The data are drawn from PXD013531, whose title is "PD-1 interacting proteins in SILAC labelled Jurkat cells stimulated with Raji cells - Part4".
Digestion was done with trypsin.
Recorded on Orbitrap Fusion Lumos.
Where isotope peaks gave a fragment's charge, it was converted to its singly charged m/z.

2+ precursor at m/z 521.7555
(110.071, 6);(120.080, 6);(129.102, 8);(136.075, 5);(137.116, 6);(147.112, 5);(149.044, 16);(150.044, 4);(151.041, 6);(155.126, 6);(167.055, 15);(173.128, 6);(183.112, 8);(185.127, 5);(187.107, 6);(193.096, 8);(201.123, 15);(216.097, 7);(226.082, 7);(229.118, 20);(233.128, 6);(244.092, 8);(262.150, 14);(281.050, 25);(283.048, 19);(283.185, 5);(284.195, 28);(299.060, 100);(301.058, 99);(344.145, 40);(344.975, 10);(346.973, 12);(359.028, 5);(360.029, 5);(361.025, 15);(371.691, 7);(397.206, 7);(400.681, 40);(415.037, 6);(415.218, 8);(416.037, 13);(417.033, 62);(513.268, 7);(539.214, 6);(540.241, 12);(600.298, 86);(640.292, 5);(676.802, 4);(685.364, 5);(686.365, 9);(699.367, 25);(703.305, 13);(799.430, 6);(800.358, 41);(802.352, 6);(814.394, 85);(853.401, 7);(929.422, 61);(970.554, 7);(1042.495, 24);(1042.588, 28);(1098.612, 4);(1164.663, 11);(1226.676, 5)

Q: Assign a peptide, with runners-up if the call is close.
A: LDDVSNDVR[+10.0083] (near certain, 99%)

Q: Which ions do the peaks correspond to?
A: y1 = 185.127, a2 = 201.123, b2 = 229.118, y2 = 284.195, b3 = 344.145, y4 = 513.268, y5 = 600.298, y6 = 699.367, y7 = 814.394, y8 = 929.422